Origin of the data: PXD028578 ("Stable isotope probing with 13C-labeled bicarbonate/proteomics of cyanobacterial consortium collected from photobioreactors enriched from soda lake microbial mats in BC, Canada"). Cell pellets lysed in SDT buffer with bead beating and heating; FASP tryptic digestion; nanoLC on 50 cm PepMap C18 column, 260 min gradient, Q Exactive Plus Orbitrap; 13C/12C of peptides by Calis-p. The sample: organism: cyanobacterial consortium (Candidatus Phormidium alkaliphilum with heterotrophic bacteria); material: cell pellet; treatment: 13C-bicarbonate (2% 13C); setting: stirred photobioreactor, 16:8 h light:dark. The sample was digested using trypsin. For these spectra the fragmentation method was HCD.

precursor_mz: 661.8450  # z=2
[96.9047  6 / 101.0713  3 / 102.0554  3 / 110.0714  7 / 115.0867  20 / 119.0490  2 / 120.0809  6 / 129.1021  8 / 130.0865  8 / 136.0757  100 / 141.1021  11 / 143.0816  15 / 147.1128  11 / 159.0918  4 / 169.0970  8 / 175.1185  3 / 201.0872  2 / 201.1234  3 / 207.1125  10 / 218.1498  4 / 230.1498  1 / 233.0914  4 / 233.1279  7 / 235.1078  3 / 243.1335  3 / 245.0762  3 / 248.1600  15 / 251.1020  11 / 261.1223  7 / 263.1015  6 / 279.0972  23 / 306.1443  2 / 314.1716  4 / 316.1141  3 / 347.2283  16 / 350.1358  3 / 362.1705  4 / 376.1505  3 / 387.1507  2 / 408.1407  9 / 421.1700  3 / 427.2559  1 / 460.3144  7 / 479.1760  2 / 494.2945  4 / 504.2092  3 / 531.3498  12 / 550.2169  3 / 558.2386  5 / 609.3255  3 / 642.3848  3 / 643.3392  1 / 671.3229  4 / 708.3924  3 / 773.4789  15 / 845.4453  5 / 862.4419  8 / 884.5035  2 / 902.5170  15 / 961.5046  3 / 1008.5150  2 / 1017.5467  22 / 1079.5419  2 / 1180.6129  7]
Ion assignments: 102.0554 -> imm(E); 115.0867 -> a(2); 129.1021 -> y(1)-H2O; 130.0865 -> y(1)-NH3; 136.0757 -> imm(Y); 143.0816 -> b(2); 147.1128 -> y(1); 201.0872 -> int. EA; 201.1234 -> int. VT; 207.1125 -> int. AY-CO; 230.1498 -> y(2)-H2O; 235.1078 -> int. AY; 243.1335 -> int. EI; 245.0762 -> int. DE; 248.1600 -> y(2); 251.1020 -> int. YD-CO; 279.0972 -> int. YD; 306.1443 -> b(3); 314.1716 -> int. IEA; 347.2283 -> y(3); 350.1358 -> int. AYD; 408.1407 -> int. YDE; 421.1700 -> b(4); 427.2559 -> int. IEAI; 460.3144 -> y(4); 479.1760 -> int. AYDE; 531.3498 -> y(5); 550.2169 -> b(5); 642.3848 -> y(6)-H2O; 773.4789 -> y(7); 884.5035 -> y(8)-H2O; 902.5170 -> y(8); 1017.5467 -> y(9); 1180.6129 -> y(10)
Proposed peptide: AAYDEIEAIVTK, firm
PTMs: none
Theoretical neutral mass: 1321.6765 Da
Bonds covered: 9 of 11
Observed mass: 1321.675 Da